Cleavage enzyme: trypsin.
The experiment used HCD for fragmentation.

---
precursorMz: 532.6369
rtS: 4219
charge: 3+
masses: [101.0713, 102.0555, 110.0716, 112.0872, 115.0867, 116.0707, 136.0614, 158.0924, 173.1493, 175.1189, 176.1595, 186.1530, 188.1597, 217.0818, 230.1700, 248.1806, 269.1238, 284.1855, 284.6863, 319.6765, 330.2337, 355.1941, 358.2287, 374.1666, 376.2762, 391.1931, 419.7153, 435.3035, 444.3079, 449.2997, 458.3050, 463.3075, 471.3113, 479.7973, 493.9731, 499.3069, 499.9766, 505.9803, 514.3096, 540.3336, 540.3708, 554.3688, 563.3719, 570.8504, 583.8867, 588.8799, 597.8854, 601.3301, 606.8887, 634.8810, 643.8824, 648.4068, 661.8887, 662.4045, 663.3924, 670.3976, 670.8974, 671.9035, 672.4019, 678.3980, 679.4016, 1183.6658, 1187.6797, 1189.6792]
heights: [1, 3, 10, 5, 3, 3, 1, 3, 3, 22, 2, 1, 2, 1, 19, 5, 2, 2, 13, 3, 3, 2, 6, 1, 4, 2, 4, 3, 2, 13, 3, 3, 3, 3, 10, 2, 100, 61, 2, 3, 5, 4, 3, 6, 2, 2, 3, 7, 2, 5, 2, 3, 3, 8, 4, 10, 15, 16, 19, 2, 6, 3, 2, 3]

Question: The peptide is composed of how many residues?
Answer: It has 9 residues.

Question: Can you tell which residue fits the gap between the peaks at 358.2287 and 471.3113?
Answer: The residue mass of leucine or isoleucine (L/I) is 113.0841, which matches the gap of 113.0826.

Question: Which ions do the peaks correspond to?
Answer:
175.1189: y1 +R
391.1931: y3 +SE
601.3301: y5 +PL
479.7973: y6(2+) +K[TMT6plex]
358.2287: b1 +[TMT6plex]-Q
471.3113: b2 +L
158.0924: y1-17
374.1666: y3-17
514.3096: y7-98(2+)
570.8504: y8-98(2+)
540.3336: b3-98
449.2997: b4-98(2+)
554.3688: b6-98(2+)
597.8854: b7-98(2+)
662.4045: b8-98(2+)
330.2337: a1
499.9766: p-98(3+)
217.0818: int. SE
101.0713: immonium Q
102.0555: immonium E
112.0872: immonium R-17
230.1700: cleaved tag

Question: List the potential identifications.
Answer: [TMT6plex]-QLS[Phospho]K[TMT6plex]PLSER (prob. 99%)

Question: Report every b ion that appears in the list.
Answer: b1 and b2.

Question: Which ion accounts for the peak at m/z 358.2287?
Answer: m/z 358.2287 = b1; the first residue (Q), charge 1+.